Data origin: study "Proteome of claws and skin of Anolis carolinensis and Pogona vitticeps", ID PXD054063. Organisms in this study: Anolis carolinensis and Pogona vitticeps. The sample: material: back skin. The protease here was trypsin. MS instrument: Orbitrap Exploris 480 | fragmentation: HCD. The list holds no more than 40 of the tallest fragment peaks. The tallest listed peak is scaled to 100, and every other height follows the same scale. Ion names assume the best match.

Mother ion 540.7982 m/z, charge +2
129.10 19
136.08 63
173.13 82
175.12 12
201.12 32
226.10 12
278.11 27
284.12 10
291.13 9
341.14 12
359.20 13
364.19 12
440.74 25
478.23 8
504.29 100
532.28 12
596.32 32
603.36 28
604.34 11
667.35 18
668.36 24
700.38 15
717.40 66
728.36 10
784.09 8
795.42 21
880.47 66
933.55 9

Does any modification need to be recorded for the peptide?
No, none to report.

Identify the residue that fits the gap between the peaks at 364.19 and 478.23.
The two peaks differ by 114.04; this matches asparagine (N), residue mass 114.04.

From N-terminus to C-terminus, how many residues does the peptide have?
Residues: 10.

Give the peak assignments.
y1 +R: 175.12
y5: 504.29
y6 +V: 603.36
y7 +N: 717.40
y7 2+: 359.20
y8 +Y: 880.47
y8 2+: 440.74
b2 +SL: 201.12
b3 +Y: 364.19
b4 +N: 478.23
y7-NH3: 700.38
a2: 173.13
parent-NH3 2+: 532.28
int(YN): 278.11
Y immonium: 136.08

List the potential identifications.
SLYNVGGSKR
Assignment confidence: 99%